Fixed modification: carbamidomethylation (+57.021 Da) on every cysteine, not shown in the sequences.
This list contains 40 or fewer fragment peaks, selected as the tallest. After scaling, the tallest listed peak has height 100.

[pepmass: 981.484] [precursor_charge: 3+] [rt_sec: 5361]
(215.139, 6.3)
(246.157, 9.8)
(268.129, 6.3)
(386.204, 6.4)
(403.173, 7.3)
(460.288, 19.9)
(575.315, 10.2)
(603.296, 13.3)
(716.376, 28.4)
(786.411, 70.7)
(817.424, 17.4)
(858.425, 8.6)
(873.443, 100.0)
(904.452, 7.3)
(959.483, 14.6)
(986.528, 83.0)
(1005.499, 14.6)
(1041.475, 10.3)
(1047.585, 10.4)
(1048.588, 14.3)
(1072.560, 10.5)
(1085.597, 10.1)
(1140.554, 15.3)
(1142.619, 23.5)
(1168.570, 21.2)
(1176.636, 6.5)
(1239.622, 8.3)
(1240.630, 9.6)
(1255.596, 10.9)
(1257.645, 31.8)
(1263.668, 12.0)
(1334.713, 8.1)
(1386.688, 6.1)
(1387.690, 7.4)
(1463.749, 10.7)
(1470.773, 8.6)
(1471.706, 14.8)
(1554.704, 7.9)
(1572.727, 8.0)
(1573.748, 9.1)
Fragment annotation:
246.16: y2
460.29: y4
575.32: y5
786.41: y7
873.44: y8
986.53: y9
1085.60: y10
1142.62: y11
1257.65: y12
403.17: b3
603.30: b5
716.38: b6
817.42: b7
904.45: b8
1005.50: b9
1168.57: b10
1255.60: b11
1572.73: b14
1554.70: b14-H2O
215.14: int. LT
Candidates: {"RMDSLLTSTYSSETLDGVLSPNDTLAR": "uncertain, 50%", "RMDSILTSTYSSETLDGVLSPNDTLAR": "uncertain, 50%"}

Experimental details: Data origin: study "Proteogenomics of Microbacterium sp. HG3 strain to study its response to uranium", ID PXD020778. Sample: Microbacterium sp. Experimental condition: strain: HG3. Digest: trypsin. Run on Q Exactive HF.